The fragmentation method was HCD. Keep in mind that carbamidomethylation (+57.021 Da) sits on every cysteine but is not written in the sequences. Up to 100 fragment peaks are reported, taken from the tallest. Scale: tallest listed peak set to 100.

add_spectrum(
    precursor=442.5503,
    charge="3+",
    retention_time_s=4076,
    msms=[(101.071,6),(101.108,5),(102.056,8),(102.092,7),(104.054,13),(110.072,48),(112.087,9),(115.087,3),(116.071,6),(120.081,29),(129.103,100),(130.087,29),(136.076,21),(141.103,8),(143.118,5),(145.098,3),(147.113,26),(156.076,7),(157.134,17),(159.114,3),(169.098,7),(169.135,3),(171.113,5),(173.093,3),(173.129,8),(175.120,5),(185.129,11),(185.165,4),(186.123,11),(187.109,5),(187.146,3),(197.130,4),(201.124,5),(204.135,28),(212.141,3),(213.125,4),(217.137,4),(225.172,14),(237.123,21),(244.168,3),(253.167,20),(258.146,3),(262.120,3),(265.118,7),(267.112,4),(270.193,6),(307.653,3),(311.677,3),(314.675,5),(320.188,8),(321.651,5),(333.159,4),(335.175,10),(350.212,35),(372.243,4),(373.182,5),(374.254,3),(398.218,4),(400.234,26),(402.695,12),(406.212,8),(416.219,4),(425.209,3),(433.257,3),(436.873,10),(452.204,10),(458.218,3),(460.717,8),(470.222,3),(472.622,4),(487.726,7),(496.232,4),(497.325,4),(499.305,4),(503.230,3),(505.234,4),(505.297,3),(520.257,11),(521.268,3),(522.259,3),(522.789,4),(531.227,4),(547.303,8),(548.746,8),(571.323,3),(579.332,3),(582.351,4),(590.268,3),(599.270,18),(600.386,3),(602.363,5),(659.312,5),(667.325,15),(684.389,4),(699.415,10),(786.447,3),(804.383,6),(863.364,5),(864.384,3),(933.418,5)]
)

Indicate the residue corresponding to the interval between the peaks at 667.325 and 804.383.
The spacing comes out at 137.058. That corresponds to histidine (H), residue mass 137.059.

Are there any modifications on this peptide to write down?
None to report.

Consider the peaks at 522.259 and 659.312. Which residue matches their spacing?
The difference is 137.053, which corresponds to histidine (H), residue mass 137.059.

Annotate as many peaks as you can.
y1 (147.113), y2 (204.135), y3 (335.175), y4 (406.212), y5 (520.257), y6 (667.325), y7 (804.383), y7²⁺ (402.695), y8 (933.418), y9²⁺ (548.746), y10²⁺ (599.270), b4 (522.259), b5 (659.312), b7²⁺ (460.717), b8²⁺ (496.232), b10²⁺ (590.268), y1-H2O (129.103), y1-NH3 (130.087), y2-H2O (186.123), y2-NH3 (187.109), y5-NH3 (503.230), y8-H2O²⁺ (458.218), b2-H2O (212.141), b2-NH3 (213.125), b4-NH3 (505.234), b5-NH3²⁺ (321.651), b7-NH3²⁺ (452.204), b8-NH3²⁺ (487.726), a1 (101.108), precursor-NH3³⁺ (436.873), internal TY-CO (237.123), internal FN (262.120), internal TY (265.118), internal FNA (333.159), imm(E) (102.056), imm(M) (104.054), imm(H) (110.072), imm(F) (120.081), imm(Y) (136.076)

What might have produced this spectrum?
#1 KTYEHFNAMGK 0.99

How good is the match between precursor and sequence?
The expected m/z is 442.5484, making the error +4.3 ppm.

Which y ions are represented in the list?
y1, y2, y3, y4, y5, y6, y7, y8, y9 and y10.

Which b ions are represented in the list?
b4, b5, b7, b8 and b10.